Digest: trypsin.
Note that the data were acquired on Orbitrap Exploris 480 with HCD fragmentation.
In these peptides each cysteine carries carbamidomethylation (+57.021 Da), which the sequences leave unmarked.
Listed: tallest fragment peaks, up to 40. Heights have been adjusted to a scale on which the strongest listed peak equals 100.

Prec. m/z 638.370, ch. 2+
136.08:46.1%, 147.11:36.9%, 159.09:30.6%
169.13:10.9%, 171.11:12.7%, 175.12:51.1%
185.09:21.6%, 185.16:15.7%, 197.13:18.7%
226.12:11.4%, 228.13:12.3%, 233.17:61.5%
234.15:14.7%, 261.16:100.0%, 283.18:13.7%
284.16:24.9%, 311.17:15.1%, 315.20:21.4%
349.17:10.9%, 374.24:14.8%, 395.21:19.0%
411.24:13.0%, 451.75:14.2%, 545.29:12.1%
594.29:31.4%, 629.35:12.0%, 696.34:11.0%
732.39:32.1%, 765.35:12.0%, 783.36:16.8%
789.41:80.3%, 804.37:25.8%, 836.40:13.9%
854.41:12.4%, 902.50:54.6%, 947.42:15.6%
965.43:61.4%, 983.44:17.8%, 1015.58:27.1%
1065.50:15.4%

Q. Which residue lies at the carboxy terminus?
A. Arginine, R.

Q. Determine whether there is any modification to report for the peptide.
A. Nope.

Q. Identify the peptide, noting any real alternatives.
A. IFILGPSHHVR - 0.99

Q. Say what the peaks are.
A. 171.11: internal LG | 175.12: y1 | 185.09: internal PS | 233.17: a2 | 261.16: b2 | 374.24: b3 | 395.21: y7^2 | 451.75: y8^2 | 732.39: y6 | 789.41: y7 | 902.50: y8 | 1015.58: y9

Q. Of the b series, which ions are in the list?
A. b2 and b3.

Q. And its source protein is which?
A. Protein MEMO1 (A0A8R2AJF4), residues 70 to 80.